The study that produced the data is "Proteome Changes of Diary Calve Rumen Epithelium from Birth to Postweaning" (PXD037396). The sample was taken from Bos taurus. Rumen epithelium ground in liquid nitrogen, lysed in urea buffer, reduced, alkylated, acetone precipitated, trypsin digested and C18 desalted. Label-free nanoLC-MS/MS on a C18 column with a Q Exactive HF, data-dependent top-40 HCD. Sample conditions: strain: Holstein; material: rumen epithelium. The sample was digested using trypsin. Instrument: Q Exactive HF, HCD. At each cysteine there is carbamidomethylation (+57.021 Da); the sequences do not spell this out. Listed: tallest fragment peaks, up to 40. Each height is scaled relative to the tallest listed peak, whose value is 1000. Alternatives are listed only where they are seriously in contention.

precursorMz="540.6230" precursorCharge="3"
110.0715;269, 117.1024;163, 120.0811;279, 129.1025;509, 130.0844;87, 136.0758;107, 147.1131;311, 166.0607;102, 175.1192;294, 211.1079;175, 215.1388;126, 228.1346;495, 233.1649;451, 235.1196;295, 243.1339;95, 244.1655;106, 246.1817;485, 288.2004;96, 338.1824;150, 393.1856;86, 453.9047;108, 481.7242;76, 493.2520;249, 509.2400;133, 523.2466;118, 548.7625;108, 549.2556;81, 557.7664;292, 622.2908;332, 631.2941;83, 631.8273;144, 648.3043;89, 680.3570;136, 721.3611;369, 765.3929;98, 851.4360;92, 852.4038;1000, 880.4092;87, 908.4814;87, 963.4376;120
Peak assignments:
ion	m/z
y1	147.1131
y2	246.1817
y11²⁺	631.8273
y12²⁺	680.3570
y12³⁺	453.9047
y1-H2O	129.1025
y1-NH3	130.0844
a2	233.1649
Imm-H	110.0715
Imm-F	120.0811
Candidates, best first:
1) FIPHENGIHTIDVK, probability 90%
Mods: none; Elemental formula: C74H114N20O21; Theoretical neutral mass: 1618.8467 Da; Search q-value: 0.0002; Protein: Filamin B (FLNB, E1BKX7); Species: Bos taurus; Neutral mass: 1618.847 Da; Residues whose order the peaks leave open: F1-I2, H4-D12